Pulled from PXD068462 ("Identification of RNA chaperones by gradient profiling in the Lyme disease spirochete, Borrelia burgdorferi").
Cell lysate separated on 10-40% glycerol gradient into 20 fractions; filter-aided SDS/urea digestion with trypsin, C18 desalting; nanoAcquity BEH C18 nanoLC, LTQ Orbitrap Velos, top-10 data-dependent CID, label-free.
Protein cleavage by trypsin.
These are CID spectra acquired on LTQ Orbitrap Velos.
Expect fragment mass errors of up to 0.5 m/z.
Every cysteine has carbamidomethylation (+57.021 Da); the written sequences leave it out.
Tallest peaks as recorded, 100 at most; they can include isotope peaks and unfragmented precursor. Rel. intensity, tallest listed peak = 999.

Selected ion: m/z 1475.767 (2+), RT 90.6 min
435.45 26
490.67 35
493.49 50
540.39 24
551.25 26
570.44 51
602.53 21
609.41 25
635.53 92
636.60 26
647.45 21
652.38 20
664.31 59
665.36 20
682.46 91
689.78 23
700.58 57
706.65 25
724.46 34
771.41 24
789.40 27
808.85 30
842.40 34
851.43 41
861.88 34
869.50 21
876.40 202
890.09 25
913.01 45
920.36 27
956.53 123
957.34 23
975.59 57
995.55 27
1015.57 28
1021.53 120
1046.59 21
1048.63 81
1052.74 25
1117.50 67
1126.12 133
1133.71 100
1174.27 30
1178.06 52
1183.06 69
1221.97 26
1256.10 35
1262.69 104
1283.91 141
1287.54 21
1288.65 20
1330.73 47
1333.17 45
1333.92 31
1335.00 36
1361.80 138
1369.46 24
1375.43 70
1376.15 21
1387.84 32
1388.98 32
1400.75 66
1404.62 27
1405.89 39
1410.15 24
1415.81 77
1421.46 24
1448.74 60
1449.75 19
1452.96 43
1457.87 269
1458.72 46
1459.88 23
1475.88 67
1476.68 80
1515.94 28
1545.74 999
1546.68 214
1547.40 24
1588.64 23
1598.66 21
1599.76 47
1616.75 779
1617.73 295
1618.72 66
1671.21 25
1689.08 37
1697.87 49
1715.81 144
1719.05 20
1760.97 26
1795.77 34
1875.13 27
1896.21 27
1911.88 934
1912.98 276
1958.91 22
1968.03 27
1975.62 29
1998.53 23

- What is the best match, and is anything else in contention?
  GLDVTTLPLEPVVAPSVESAVSLGESNNR
Estimated probability: 0.99

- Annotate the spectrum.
  - y7, 789.40
- y8, 876.40
- y9, 975.59
- y10, 1046.59
- y11, 1133.71
- y12, 1262.69
- y13, 1361.80
- y14, 1448.74
- y15, 1545.74
- y16, 1616.75
- y17, 1715.81
- y19, 1911.88
- y19++, 956.53
- y22++, 1126.12
- y25++, 1283.91
- b14, 1405.89
- b17, 1689.08
- y7-H2O, 771.41
- y16-NH3, 1599.76
- y17-H2O, 1697.87
- b7-H2O, 682.46
- b10-H2O, 1021.53
- b14-H2O, 1387.84
- b14-H2O 13C, 1388.98
- y14 13C, 1449.75
- y15 13C, 1546.68
- y16 13C, 1617.73
- y19 13C, 1912.98